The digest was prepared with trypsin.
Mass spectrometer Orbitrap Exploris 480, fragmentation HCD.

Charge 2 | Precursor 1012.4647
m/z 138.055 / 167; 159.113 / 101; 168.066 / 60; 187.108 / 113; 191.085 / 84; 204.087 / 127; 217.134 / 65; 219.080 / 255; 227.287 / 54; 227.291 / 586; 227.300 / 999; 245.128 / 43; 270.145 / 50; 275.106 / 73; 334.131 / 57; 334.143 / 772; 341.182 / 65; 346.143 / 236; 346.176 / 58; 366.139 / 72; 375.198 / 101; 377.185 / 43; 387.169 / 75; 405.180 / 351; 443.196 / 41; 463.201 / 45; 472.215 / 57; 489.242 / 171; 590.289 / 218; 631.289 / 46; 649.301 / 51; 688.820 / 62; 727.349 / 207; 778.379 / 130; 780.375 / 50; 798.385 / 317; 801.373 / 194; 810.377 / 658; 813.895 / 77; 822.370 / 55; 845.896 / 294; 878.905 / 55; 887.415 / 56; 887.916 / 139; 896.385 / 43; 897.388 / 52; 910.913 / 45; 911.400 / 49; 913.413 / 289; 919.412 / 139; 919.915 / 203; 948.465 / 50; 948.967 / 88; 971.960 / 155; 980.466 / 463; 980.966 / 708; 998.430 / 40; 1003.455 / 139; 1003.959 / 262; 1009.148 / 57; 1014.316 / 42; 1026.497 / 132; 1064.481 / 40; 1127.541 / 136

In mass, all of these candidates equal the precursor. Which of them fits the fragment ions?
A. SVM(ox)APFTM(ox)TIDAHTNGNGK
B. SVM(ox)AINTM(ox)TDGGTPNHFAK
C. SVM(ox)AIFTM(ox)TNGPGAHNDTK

Answer: A
Matching the b and y ions to the spectrum gives 17 for A, 6 for B and 7 for C.

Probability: 0.99
Identified fragments: 375.198 -> y4 | 489.242 -> y5 | 590.289 -> y6 | 727.349 -> y7 | 798.385 -> y8 | 913.413 -> y9 | 1026.497 -> y10 | 1127.541 -> y11 | 810.377 -> y15++ | 845.896 -> y16++ | 919.412 -> y17++ | 187.108 -> b2 | 334.143 -> b3 | 405.180 -> b4 | 649.301 -> b6 | 897.388 -> b8 | 998.430 -> b9 | 472.215 -> y5-NH3 | 780.375 -> y8-H2O | 896.385 -> y9-NH3 | 778.379 -> y15-CH4SO++ | 801.373 -> y15-H2O++ | 813.895 -> y16-CH4SO++ | 887.415 -> y17-CH4SO++ | 270.145 -> b3-CH4SO | 341.182 -> b4-CH4SO | 387.169 -> b4-H2O | 631.289 -> b6-H2O | 159.113 -> a2 | 377.185 -> a4 | 980.466 -> parent-CH4SO++ | 1003.455 -> parent-H2O++ | 1003.959 -> parent-NH3++ | 191.085 -> internal M(ox)A-CO | 217.134 -> internal PF-CO | 219.080 -> internal M(ox)A | 245.128 -> internal PF | 346.176 -> internal PFT | 463.201 -> internal M(ox)APF | 919.915 -> y17++ 13C | 980.966 -> parent-CH4SO++ 13C